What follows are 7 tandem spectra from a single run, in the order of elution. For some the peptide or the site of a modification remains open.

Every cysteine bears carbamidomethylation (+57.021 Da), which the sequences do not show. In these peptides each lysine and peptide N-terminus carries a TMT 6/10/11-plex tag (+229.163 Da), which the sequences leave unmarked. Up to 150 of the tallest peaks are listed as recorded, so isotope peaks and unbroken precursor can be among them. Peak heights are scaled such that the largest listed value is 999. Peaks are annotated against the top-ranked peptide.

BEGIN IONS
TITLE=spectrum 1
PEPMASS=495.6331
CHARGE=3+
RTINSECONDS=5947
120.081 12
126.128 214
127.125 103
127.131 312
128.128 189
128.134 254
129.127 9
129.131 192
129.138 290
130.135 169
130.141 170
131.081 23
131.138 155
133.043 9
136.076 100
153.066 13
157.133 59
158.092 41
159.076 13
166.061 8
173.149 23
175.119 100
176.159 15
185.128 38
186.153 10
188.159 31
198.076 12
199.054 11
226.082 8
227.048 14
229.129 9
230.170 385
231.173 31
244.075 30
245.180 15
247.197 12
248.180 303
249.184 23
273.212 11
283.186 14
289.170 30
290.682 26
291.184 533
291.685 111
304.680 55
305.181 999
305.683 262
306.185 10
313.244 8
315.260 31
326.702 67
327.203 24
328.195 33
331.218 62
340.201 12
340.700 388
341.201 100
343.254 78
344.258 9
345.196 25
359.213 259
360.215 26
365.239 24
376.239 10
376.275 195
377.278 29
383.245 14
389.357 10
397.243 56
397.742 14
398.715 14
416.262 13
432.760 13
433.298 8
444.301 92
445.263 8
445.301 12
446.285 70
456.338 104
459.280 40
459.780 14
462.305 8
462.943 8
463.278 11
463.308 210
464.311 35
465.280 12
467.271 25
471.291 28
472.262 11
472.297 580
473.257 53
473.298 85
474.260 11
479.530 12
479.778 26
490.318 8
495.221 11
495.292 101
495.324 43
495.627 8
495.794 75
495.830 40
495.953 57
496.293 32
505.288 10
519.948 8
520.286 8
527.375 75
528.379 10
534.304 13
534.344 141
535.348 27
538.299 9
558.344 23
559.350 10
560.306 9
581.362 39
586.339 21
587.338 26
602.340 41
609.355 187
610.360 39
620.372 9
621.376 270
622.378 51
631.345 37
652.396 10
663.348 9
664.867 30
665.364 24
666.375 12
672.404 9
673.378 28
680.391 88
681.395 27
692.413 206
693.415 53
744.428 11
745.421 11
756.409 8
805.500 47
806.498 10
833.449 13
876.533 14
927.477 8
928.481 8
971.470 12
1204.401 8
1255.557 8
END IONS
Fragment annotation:
mz,ion
376.275,y1 +K
463.308,y2 +S
534.344,y3 +A
621.376,y4 +S
692.413,y5 +A
805.500,y6 +L
876.533,y7 +A
359.213,b1 +E
472.297,b2 +I
609.355,b3 +H
305.181,b3^2
680.391,b4 +A
340.700,b4^2
397.243,b5^2 +L
432.760,b6^2 +A
446.285,y2-NH3
467.271,b7-H2O^2
331.218,a1
444.301,a2
581.362,a3
652.396,a4
131.081,int AS-CO
157.133,int AL-CO
159.076,int AS
185.128,int AL
230.170,cleaved tag
126.128,tag reporter
127.125,tag reporter
127.131,tag reporter
128.128,tag reporter
128.134,tag reporter
129.127,tag reporter
129.131,tag reporter
129.138,tag reporter
130.135,tag reporter
130.141,tag reporter
131.138,tag reporter
231.173,cleaved tag M+1
305.683,b3^2 M+1
306.185,b3^2 M+2
341.201,b4^2 M+1
360.215,b1 M+1
377.278,y1 M+1
397.742,b5^2 M+1
445.301,a2 M+1
464.311,y2 M+1
473.298,b2 M+1
535.348,y3 M+1
610.360,b3 M+1
622.378,y4 M+1
681.395,b4 M+1
693.415,y5 M+1
806.498,y6 M+1
What it could be:
#1 EIHALASASK: 99%

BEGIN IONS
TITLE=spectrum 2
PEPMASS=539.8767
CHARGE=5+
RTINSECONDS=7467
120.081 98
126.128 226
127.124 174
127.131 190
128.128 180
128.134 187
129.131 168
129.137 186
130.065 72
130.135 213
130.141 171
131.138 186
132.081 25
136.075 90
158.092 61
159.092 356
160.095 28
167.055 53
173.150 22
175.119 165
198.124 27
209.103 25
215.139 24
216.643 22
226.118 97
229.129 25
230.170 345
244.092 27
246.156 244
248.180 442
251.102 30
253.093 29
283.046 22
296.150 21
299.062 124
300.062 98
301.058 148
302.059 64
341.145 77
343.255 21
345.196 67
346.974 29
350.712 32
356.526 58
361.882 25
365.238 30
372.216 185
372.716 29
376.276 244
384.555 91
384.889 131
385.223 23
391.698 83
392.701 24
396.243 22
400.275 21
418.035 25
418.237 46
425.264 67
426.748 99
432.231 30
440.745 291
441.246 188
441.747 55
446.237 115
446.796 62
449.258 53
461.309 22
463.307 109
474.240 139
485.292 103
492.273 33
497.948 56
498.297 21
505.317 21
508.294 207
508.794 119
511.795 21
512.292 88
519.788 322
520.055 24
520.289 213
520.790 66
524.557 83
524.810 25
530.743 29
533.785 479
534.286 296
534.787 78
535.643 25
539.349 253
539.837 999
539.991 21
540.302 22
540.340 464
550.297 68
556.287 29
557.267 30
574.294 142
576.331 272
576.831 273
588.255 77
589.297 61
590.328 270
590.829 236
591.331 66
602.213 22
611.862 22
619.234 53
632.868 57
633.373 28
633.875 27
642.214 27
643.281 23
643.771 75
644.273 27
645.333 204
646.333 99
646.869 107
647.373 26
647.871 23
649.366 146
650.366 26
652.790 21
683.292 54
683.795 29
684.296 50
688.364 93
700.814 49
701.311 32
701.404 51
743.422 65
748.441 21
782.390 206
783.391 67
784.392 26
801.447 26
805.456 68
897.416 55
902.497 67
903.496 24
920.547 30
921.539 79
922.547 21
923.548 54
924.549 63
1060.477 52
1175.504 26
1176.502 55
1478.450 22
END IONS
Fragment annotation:
mz,ion
175.119,y1 +R
246.156,y2 +A
446.237,y4 +AE
574.294,y5 +Q
645.333,y6 +A
782.390,y7 +H
391.698,y7^2
897.416,y8 +D
1060.477,y9 +Y
530.743,y9^2
1175.504,y10 +D
588.255,y10^2
700.814,y12^2 +PQ
345.196,b1 +D
474.240,b2 +E
743.422,b4 +IR
372.216,b4^2
440.745,b5^2 +H
533.785,b6^2 +W
590.328,b7^2 +I
646.869,b8^2 +L
158.092,y1-NH3
229.129,y2-NH3
556.287,y5-H2O
557.267,y5-NH3
643.281,y11-H2O^2
643.771,y11-NH3^2
432.231,b5-NH3^2
198.124,int PQ-CO
209.103,int HA
226.118,int PQ
244.092,int QD
253.093,int DH
341.145,int PQD
619.234,int PQDYD
136.075,immonium Y
159.092,immonium W
230.170,cleaved tag
126.128,tag reporter
127.124,tag reporter
127.131,tag reporter
128.128,tag reporter
128.134,tag reporter
129.131,tag reporter
129.137,tag reporter
130.135,tag reporter
130.141,tag reporter
131.138,tag reporter
160.095,immonium W M+1
372.716,b4^2 M+1
441.246,b5^2 M+1
441.747,b5^2 M+2
534.286,b6^2 M+1
534.787,b6^2 M+2
590.829,b7^2 M+1
591.331,b7^2 M+2
644.273,y11-NH3^2 M+1
646.333,y6 M+1
647.373,b8^2 M+1
647.871,b8^2 M+2
701.311,y12^2 M+1
783.391,y7 M+1
784.392,y7 M+2
1176.502,y10 M+1
What it could be:
#1 DEIRHWILPQDYDHAQAEAR with an M+3 precursor: 99%

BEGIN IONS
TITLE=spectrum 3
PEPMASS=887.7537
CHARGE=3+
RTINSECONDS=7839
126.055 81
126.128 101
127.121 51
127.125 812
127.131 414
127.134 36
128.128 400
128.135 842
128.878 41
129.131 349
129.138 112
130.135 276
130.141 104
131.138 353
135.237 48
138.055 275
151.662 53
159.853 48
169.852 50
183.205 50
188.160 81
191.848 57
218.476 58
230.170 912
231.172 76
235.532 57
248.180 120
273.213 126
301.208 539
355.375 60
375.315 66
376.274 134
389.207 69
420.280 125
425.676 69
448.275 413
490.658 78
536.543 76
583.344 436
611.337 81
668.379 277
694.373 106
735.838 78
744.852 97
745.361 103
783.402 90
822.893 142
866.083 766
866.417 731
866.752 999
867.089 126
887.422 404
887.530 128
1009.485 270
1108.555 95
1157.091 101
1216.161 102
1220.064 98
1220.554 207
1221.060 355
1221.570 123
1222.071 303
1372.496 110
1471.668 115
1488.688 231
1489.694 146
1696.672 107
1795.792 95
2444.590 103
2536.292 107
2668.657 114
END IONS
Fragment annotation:
mz,ion
376.274,y1 +K
668.379,y3 +YE
783.402,y4 +D
1488.688,y9
744.852,y9^2
822.893,y11^2 +GV
301.208,b1 +A
448.275,b2 +F
611.337,b3 +Y
1471.668,y9-NH3
735.838,y9-H2O^2
694.373,b4-CH4SO
1009.485,b7-CH4SO
273.213,a1
420.280,a2
583.344,a3
866.083,parent-CH4SO^3
230.170,cleaved tag
126.128,tag reporter
127.121,tag reporter
127.125,tag reporter
127.131,tag reporter
127.134,tag reporter
128.128,tag reporter
128.135,tag reporter
129.131,tag reporter
129.138,tag reporter
130.135,tag reporter
130.141,tag reporter
131.138,tag reporter
231.172,cleaved tag M+1
866.417,parent-CH4SO^3 M+1
866.752,parent-CH4SO^3 M+2
867.089,parent-CH4SO^3 M+3
1489.694,y9 M+1
What it could be:
#1 AFYM[+15.9949]EEGVPYCERDYEK with an M+1 precursor: 99%

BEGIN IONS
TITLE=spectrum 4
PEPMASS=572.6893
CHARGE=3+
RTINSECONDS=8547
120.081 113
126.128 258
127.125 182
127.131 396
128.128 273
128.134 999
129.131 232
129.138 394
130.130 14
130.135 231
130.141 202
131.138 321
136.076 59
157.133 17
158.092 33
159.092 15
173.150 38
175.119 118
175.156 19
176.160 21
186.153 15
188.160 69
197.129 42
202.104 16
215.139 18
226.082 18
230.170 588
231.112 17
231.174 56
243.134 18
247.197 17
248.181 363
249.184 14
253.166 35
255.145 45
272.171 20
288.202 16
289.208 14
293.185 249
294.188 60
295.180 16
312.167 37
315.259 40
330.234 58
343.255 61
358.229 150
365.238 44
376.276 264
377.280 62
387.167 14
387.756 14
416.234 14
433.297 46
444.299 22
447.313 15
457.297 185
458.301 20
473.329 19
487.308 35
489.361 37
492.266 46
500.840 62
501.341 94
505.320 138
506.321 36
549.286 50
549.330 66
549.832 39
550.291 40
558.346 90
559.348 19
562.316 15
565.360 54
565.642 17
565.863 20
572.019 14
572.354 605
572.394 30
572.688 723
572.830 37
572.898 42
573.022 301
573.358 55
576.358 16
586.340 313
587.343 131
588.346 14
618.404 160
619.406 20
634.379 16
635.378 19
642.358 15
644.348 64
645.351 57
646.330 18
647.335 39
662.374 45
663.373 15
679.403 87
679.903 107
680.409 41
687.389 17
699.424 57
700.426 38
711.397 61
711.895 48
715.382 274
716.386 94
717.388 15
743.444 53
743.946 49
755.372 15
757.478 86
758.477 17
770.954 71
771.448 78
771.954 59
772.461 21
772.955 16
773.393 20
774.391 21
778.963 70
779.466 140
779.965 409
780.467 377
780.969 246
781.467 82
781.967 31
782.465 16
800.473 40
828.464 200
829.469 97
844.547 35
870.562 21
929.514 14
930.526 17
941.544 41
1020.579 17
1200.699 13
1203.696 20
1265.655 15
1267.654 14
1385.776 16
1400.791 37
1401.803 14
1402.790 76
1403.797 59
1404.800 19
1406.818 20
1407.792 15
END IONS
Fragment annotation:
mz,ion
376.276,y1 +K
505.320,y2 +E
253.166,y2^2
618.404,y3 +L
387.756,y4^2 +R
444.299,y5^2 +L
500.840,y6^2 +I
565.360,y7^2 +E
358.229,b1 +Q
457.297,b2 +V
586.340,b3 +E
715.382,b4 +E
828.464,b5 +I
941.544,b6 +L
549.330,b7^2 +R
487.308,y2-H2O
757.478,y4-NH3
870.562,y5-NH3
330.234,a1
558.346,a3
687.389,a4
800.473,a5
572.354,parent^3
230.170,cleaved tag
126.128,tag reporter
127.125,tag reporter
127.131,tag reporter
128.128,tag reporter
128.134,tag reporter
129.131,tag reporter
129.138,tag reporter
130.130,tag reporter
130.135,tag reporter
130.141,tag reporter
131.138,tag reporter
231.174,cleaved tag M+1
377.280,y1 M+1
458.301,b2 M+1
501.341,y6^2 M+1
506.321,y2 M+1
549.832,b7^2 M+1
559.348,a3 M+1
565.863,y7^2 M+1
572.688,parent^3 M+1
573.022,parent^3 M+2
573.358,parent^3 M+3
587.343,b3 M+1
588.346,b3 M+2
619.406,y3 M+1
716.386,b4 M+1
717.388,b4 M+2
758.477,y4-NH3 M+1
829.469,b5 M+1
What it could be:
#1 QVEEILRLEK with an M+1 precursor: 99%

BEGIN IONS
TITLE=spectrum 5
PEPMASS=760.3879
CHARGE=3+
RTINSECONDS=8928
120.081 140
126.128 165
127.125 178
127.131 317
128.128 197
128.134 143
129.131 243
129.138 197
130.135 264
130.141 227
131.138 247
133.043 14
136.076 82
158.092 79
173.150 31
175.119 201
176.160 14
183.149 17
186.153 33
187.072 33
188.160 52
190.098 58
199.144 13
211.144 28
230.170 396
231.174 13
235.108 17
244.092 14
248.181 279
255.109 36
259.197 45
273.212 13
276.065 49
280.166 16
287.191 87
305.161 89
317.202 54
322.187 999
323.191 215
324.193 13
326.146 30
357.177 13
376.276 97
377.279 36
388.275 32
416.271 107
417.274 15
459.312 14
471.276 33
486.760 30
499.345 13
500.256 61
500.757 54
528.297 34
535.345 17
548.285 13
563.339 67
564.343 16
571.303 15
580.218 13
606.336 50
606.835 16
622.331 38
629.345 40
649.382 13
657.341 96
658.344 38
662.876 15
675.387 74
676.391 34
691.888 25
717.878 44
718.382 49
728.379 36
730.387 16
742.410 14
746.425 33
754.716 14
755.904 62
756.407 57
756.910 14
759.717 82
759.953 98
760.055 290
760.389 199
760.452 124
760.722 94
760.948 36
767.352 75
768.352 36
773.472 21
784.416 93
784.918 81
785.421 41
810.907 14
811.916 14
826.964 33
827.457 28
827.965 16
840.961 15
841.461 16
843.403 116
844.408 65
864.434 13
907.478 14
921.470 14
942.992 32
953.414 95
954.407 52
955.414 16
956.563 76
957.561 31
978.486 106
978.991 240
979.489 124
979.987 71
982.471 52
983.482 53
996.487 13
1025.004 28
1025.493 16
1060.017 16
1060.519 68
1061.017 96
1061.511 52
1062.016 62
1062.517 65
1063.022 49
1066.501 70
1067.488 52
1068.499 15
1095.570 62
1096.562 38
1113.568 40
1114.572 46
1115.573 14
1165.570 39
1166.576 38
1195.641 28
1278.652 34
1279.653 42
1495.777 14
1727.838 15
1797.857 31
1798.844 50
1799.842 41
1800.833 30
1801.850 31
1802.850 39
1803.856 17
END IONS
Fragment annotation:
mz,ion
175.119,y1 +R
322.187,y2 +F
767.352,y6
953.414,y8 +GE
1066.501,y9 +L
1165.570,y10 +V
1278.652,y11 +L
717.878,y12^2 +R
810.907,y14^2 +AD
287.191,b1 +G
471.276,b3 +PS
528.297,b4 +G
657.341,b5 +E
728.379,b6 +A
843.403,b7 +D
500.256,b8^2 +R
606.336,b10^2 +LV
662.876,b11^2 +L
755.904,b13^2 +GE
784.416,b14^2 +G
840.961,b15^2 +L
978.486,b17^2 +CD
158.092,y1-NH3
305.161,y2-NH3
580.218,y4-NH3
982.471,b8-NH3
1095.570,b9-NH3
548.285,b9-NH3^2
259.197,a1
629.345,a5
759.717,parent^3
187.072,int GE
244.092,int GEG
276.065,int CD
357.177,int LGEG
120.081,immonium F
133.043,immonium C(cam)
230.170,cleaved tag
126.128,tag reporter
127.125,tag reporter
127.131,tag reporter
128.128,tag reporter
128.134,tag reporter
129.131,tag reporter
129.138,tag reporter
130.135,tag reporter
130.141,tag reporter
131.138,tag reporter
231.174,cleaved tag M+1
323.191,y2 M+1
324.193,y2 M+2
500.757,b8^2 M+1
606.835,b10^2 M+1
658.344,b5 M+1
718.382,y12^2 M+1
756.407,b13^2 M+1
756.910,b13^2 M+2
760.055,parent^3 M+1
760.389,parent^3 M+2
760.722,parent^3 M+3
768.352,y6 M+1
784.918,b14^2 M+1
785.421,b14^2 M+2
841.461,b15^2 M+1
844.408,b7 M+1
978.991,b17^2 M+1
979.489,b17^2 M+2
979.987,b17^2 M+3
983.482,b8-NH3 M+1
1166.576,y10 M+1
1279.653,y11 M+1
What it could be:
#1 GPSGEADRLVLGEGLCDFR with an M+2 precursor: 99%

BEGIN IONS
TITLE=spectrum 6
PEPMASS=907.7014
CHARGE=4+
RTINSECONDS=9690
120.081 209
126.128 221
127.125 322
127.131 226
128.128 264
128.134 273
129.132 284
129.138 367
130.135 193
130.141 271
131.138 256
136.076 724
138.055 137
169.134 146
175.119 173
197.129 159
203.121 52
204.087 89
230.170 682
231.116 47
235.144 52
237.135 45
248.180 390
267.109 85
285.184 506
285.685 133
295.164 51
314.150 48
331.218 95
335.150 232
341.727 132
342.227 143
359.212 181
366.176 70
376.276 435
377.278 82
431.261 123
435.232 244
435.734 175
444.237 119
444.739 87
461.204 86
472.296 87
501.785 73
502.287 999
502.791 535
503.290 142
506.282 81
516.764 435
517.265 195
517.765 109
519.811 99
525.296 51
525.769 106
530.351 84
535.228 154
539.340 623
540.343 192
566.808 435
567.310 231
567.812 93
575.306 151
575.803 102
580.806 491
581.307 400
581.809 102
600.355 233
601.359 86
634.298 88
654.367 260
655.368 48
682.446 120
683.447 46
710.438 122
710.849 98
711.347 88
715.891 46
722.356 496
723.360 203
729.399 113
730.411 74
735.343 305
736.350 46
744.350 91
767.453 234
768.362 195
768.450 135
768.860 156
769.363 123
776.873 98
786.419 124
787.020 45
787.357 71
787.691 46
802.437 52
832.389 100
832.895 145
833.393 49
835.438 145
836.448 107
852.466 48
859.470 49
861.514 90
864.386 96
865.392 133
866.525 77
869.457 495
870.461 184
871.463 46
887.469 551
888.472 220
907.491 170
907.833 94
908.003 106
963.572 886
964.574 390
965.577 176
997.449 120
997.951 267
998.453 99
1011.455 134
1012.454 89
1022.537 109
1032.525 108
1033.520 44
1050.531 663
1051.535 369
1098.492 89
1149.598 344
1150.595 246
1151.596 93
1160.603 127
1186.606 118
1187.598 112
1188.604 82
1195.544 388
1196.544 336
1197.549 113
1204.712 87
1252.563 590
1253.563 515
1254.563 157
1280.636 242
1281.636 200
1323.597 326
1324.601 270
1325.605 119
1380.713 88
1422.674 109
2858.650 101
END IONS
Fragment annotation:
mz,ion
376.276,y1 +K
539.340,y2 +Y
654.367,y3 +D
767.453,y4 +L
866.525,y5 +V
963.572,y6 +P
1204.712,y9 +AGI
359.212,b1 +E
506.282,b2 +F
722.356,b4 +TD
835.438,b5 +L
1160.603,b8-CH4SO
1323.597,b21-H2O^2
331.218,a1
366.176,int VHE
120.081,immonium F
136.076,immonium Y
230.170,cleaved tag
126.128,tag reporter
127.125,tag reporter
127.131,tag reporter
128.128,tag reporter
128.134,tag reporter
129.132,tag reporter
129.138,tag reporter
130.135,tag reporter
130.141,tag reporter
131.138,tag reporter
377.278,y1 M+1
540.343,y2 M+1
655.368,y3 M+1
723.360,b4 M+1
768.450,y4 M+1
836.448,b5 M+1
964.574,y6 M+1
965.577,y6 M+2
What it could be:
#1 EFTDLM[+15.9949]IEMEDQTNDVHEAGIPVLDYK with an M+1 precursor: 65%
#2 EFTDLMIEM[+15.9949]EDQTNDVHEAGIPVLDYK with an M+1 precursor: 20%
#3 something else: 15%

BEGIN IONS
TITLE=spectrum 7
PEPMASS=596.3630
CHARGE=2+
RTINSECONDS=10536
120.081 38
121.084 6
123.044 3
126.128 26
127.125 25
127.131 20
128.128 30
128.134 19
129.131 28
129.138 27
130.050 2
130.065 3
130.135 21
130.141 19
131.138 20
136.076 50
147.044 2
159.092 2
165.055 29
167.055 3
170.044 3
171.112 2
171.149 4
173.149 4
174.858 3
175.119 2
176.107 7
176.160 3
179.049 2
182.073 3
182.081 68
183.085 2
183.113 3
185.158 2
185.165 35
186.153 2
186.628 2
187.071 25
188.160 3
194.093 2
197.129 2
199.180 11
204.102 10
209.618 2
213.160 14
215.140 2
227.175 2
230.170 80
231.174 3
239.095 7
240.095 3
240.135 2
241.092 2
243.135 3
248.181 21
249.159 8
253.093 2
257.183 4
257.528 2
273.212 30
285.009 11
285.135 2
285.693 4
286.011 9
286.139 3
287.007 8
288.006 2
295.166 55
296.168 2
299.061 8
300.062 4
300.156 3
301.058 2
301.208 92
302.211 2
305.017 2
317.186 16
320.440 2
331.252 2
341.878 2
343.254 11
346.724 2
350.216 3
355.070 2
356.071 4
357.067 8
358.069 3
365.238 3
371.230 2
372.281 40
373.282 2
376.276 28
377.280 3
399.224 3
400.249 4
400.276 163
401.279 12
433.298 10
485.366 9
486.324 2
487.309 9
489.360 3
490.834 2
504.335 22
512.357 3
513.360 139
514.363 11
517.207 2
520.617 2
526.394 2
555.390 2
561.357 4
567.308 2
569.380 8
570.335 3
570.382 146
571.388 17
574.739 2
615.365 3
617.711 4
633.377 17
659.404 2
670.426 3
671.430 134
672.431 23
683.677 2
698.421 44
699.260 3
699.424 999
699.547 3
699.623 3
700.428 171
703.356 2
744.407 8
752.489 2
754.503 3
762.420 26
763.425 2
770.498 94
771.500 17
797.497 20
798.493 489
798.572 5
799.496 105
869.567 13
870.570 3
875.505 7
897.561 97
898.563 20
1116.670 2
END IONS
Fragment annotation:
mz,ion
182.081,y1 +Y
295.166,y2 +L
301.208,b1 +A
400.276,b2 +V
513.360,b3 +L
570.382,b4 +G
699.424,b5 +E
798.493,b6 +V
897.561,b7 +V
273.212,a1
372.281,a2
485.366,a3
671.430,a5
770.498,a6
869.567,a7
171.112,int LG
185.165,int VL-CO
187.071,int GE
213.160,int VL
286.139,int GEV
300.156,int LGE
399.224,int VLGE
136.076,immonium Y
230.170,cleaved tag
126.128,tag reporter
127.125,tag reporter
127.131,tag reporter
128.128,tag reporter
128.134,tag reporter
129.131,tag reporter
129.138,tag reporter
130.135,tag reporter
130.141,tag reporter
131.138,tag reporter
183.085,y1 M+1
231.174,cleaved tag M+1
296.168,y2 M+1
302.211,b1 M+1
373.282,a2 M+1
401.279,b2 M+1
514.363,b3 M+1
571.388,b4 M+1
672.431,a5 M+1
700.428,b5 M+1
771.500,a6 M+1
799.496,b6 M+1
870.570,a7 M+1
898.563,b7 M+1
What it could be:
#1 AVLGEVVLY: 99%

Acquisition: Derived from Homo sapiens. enzyme=trypsin. Peptides were fragmented with HCD and the spectra were recorded on Q Exactive.